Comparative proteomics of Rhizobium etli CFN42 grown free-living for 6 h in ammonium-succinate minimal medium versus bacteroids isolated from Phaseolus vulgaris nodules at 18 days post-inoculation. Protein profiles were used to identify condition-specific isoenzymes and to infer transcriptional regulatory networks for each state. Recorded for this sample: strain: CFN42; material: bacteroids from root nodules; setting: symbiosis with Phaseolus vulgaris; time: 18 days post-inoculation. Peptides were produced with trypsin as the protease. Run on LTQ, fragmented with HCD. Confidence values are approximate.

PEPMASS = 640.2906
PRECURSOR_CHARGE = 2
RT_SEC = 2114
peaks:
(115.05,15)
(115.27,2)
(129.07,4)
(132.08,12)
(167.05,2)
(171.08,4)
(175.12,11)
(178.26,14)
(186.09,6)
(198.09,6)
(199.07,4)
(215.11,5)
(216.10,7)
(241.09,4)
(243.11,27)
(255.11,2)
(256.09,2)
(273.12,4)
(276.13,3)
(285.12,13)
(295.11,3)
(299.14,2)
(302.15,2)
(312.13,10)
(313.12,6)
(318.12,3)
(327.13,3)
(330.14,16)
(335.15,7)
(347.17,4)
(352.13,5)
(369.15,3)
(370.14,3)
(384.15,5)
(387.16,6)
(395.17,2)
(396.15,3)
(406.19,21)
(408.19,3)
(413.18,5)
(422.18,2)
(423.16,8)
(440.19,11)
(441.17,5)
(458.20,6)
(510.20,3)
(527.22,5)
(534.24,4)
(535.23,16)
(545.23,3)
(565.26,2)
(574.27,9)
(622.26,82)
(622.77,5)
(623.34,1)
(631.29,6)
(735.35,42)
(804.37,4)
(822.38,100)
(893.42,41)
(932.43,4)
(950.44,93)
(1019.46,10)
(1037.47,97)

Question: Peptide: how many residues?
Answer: Its length is 13 residues.

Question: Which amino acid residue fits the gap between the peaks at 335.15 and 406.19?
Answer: The step is 71.04; alanine (A) has residue mass 71.04 and matches it.

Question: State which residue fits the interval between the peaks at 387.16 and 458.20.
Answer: The residue mass of alanine (A) is 71.04, which matches the gap of 71.04.

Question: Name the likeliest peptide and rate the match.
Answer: GGQSGASISEAC(+57.02)R - very strong

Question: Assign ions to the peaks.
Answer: y1 at 175.12 | y2 at 335.15 | y3 at 406.19 | y4 at 535.23 | y5 at 622.26 | y6 at 735.35 | y7 at 822.38 | y8 at 893.42 | y9 at 950.44 | y10 at 1037.47 | b2 at 115.05 | b3 at 243.11 | b4 at 330.14 | b5 at 387.16 | b6 at 458.20 | b7 at 545.23 | y2-NH3 at 318.12 | y7-H2O at 804.37 | y9-H2O at 932.43 | y10-H2O at 1019.46 | y11-H2O++ at 574.27 | b4-H2O at 312.13 | b4-NH3 at 313.12 | b5-H2O at 369.15 | b5-NH3 at 370.14 | b6-H2O at 440.19 | b6-NH3 at 441.17 | b7-H2O at 527.22 | a3 at 215.11 | a4 at 302.15 | prec-H2O++ at 631.29 | internal GA at 129.07 | internal GQ at 186.09 | internal QS-H2O at 198.09 | internal QS at 216.10 | internal GQS-H2O at 255.11 | internal GQS at 273.12

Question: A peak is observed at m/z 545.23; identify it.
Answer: mz=545.23; ion=b7; description=the first 7 residues (GGQSGAS), charge 1+

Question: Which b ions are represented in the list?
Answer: b2, b3, b4, b5, b6 and b7.